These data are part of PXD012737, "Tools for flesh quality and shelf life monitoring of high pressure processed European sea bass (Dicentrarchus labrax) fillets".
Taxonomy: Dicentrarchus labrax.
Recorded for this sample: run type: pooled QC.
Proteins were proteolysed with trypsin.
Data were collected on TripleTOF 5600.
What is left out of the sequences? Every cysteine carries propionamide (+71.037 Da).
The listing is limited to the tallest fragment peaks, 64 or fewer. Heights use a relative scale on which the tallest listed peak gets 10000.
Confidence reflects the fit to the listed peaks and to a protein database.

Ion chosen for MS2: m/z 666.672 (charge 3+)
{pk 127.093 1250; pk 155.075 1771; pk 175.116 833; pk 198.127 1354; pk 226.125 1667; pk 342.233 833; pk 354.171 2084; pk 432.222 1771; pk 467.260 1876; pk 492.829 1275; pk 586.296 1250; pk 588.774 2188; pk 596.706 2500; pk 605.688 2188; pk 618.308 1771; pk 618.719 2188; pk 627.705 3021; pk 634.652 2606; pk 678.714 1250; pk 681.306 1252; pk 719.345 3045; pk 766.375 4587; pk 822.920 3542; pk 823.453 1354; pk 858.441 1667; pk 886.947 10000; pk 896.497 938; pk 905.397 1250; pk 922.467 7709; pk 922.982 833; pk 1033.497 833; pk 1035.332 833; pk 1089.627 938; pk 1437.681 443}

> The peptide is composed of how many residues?
Residue count: 21.

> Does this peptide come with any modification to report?
No modifications to list.

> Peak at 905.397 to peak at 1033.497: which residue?
The interval measures 128.100 and matches lysine (K), residue mass 128.095.

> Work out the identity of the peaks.
ion	m/z
y1+ +R	175.116
y4+ +AGE	432.222
y7+ +TGE	719.345
y9+ +GE	905.397
y10+ +K	1033.497
y15++	766.375
y16++ +L	822.920
y17++ +A	858.441
y18++ +G	886.947
y19++ +A	922.467
b5+	354.171
b6+ +L	467.260
a3+	198.127

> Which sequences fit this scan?
GPAGALGIRGDKGETGEAGER - confident, 99%

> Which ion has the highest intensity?
The identity of the m/z 886.947 peak is y18++: the last 18 residues (GALGIRGDKGETGEAGER), charge 2+.

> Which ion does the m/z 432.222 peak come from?
The peak at m/z 432.222 comes from y4+, that is, the last 4 residues (AGER), charge 1+.

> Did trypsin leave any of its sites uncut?
Missed cleavage count: 2; located after R9 and K12.